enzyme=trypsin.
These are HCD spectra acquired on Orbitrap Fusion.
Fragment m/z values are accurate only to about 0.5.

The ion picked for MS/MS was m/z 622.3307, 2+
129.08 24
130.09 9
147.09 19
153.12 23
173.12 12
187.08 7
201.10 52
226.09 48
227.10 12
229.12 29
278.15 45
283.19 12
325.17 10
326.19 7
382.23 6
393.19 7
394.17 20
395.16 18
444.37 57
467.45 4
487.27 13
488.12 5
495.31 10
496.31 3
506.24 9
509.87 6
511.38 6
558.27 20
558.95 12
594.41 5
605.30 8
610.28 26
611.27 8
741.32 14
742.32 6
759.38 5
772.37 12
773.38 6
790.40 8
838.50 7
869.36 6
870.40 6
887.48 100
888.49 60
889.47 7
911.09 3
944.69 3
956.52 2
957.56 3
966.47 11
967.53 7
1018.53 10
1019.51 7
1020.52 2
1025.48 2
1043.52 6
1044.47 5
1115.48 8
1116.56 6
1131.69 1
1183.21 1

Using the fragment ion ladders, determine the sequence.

A neutral mass of 1242.647 Da follows from the precursor at m/z 622.3307 with charge 2+.

Beginning at water plus a proton (19.018), read the y ions from the C-terminus:
y1 147.09: +128.07 = K/Q
y2 278.15: +131.06 = M
y3 393.19: +115.04 = D
y4 506.24: +113.05 = L/I
y5 605.30: +99.06 = V
y7 790.40: +185.10 = a mass that would fit A + N, or G + K/Q
y8 887.48: +97.08 = P
y9 1018.53: +131.05 = M
y10 1115.48: +96.95 = P
Gap between the last y ion and the whole peptide (MH+): 128.17 = a mass that would fit K/Q, or A + G

Here is the b series, read from the N-terminus and starting from a proton (1.007):
b ion 129.08: +128.07 = a mass that would fit K/Q, or A + G
b ion 226.09: +97.01 = P
b ion 966.47: +740.38 = a gap of unknown composition
From the final b ion to the whole peptide (MH+ minus water): 259.17 = a mass that would fit C + R, or K/Q + M

What the steps support is {128.07}PMP{185.10}VLDM(K/Q); they leave the rest open. I and L are not distinguished.

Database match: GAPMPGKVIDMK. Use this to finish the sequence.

The gap of 128.07 is GA, calculated 128.059.
The gap of 185.10 is GK, calculated 185.116.
Calculated mass 1242.646 Da; observed 1242.647 Da.

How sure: 99%
Peak assignments:
887.48  y8
888.49  y8 iso1
444.37  y8^2+
226.09  b3
278.15  y2
129.08  b2
558.27  y10^2+
147.09  y1
772.37  y7-18
966.47  b10
1018.53  y9
506.24  y4
605.30  y5
790.40  y7
1115.48  y10
393.19  y3
967.53  b10 iso1
1019.51  y9 iso1
1116.56  y10 iso1
509.87  y9^2+